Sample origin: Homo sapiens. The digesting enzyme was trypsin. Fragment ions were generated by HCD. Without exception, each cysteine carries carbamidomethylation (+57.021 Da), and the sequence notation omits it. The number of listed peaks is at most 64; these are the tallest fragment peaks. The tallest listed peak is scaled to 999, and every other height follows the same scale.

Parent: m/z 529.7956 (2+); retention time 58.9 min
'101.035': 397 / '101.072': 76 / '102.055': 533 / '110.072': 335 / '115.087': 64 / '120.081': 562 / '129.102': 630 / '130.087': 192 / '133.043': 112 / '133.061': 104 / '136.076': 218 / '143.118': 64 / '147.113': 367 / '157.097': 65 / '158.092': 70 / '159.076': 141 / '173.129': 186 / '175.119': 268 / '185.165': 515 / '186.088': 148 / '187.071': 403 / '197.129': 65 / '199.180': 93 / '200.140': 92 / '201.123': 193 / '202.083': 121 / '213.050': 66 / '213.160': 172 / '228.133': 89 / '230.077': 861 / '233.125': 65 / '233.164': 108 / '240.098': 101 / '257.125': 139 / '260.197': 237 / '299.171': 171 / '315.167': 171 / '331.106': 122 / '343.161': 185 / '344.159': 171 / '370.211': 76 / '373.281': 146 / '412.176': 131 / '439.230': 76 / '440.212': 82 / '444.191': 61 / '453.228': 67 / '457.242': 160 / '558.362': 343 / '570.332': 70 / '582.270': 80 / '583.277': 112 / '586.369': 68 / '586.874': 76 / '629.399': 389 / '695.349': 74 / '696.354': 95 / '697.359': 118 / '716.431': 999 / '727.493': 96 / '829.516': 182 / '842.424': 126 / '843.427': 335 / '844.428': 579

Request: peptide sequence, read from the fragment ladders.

The precursor at m/z 529.7956 with charge 2+ has a neutral mass of 1057.577 Da.

y series from the C-terminal end, starting value H2O + H+ (19.018):
y1 147.113: +128.095 = K
y2 260.197: +113.084 = L/I
y3 373.281: +113.084 = L/I
y5 558.362: +185.081 = a gap, perhaps A + N, or G + Q
y6 629.399: +71.037 = A
y7 716.431: +87.032 = S
y8 829.516: +113.085 = L/I
Subtract the last y ion from the whole peptide (MH+): 229.07 = a gap, perhaps D + N

b ladder as read from the N-terminus, with a proton (1.007) as the base:
b1 101.035: +100.028 = G with the terminal +43.01
b2 230.077: +129.042 = E
b3 343.161: +113.084 = L/I

Partial sequence: [+43.0058]-GELSA[185.081]LLK. Mass does not tell L from I, so L stands for either.

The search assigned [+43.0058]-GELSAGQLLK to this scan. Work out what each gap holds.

185.081 Da is GQ, whose residues add up to 185.080.
The peptide's calculated mass is 1057.577 Da.

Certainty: firm, 99%
Matched peaks:
b1	101.04
Imm-Q	101.07
Imm-E	102.06
y1-H2O	129.10
y1-NH3	130.09
y1	147.11
a2	202.08
b2	230.08
int AGQ	257.13
y2	260.20
int GQL	299.17
a3	315.17
b3	343.16
int SAGQ	344.16
int AGQL	370.21
y3	373.28
y5	558.36
y6	629.40
y7	716.43
y8	829.52